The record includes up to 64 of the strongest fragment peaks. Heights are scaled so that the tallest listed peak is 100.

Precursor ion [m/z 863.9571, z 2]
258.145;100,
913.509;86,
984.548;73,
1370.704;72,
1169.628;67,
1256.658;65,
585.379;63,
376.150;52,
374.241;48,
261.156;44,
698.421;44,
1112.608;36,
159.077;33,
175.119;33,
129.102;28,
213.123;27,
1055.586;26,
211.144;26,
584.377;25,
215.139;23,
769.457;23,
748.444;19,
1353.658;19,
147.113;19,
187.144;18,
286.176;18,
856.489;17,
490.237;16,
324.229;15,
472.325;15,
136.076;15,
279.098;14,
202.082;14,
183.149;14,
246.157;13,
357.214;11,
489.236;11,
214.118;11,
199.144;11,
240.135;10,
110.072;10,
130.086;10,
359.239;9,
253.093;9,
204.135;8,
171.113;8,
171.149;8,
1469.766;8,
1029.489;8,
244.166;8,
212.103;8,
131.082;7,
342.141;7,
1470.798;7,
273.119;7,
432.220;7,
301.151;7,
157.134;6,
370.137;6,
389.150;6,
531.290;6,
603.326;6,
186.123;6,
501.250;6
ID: SAVVNSGGAAGSAPELLAR [near certain, 99%]
Elemental formula: C72H123N23O26 | Precursor mass error: -0.8 ppm | Backbone bonds with an ion: 16 of 18 | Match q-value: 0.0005 | Observed mass: 1725.900 Da | Specificity: one end was not made by the enzyme
Annotation:
m/z 131.08: a2
m/z 159.08: b2
m/z 171.11: AV internal
m/z 171.15: VV-CO internal
m/z 175.12: y1
m/z 186.12: VN-CO internal
m/z 199.14: VV internal
m/z 202.08: NS internal
m/z 214.12: VN internal
m/z 240.14: b3-H2O
m/z 246.16: y2
m/z 258.15: b3
m/z 273.12: SGGA internal
m/z 301.15: VNS internal
m/z 357.21: b4
m/z 359.24: y3
m/z 472.33: y4
m/z 698.42: y6
m/z 769.46: y7
m/z 856.49: y8
m/z 913.51: y9
m/z 984.55: y10
m/z 1029.49: b13
m/z 1055.59: y11
m/z 1112.61: y12
m/z 1169.63: y13
m/z 1256.66: y14
m/z 1370.70: y15
m/z 1469.77: y16

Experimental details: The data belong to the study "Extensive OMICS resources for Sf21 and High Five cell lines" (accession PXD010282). Organisms in this study: Spodoptera frugiperda and Trichoplusia ni. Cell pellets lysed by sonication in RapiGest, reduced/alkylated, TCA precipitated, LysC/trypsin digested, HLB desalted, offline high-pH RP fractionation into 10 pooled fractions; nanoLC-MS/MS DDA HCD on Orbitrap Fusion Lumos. The sample: strain: Sf21; material: cells; extract: tryptic peptides, high pH reversed-phase prefractionated; method: MaxQuant Andromeda peak list, HCD FTMS. Peptides were generated by digestion with trypsin. The peak lists were processed by MaxQuant, which moves fragments of known charge to their 1+ m/z.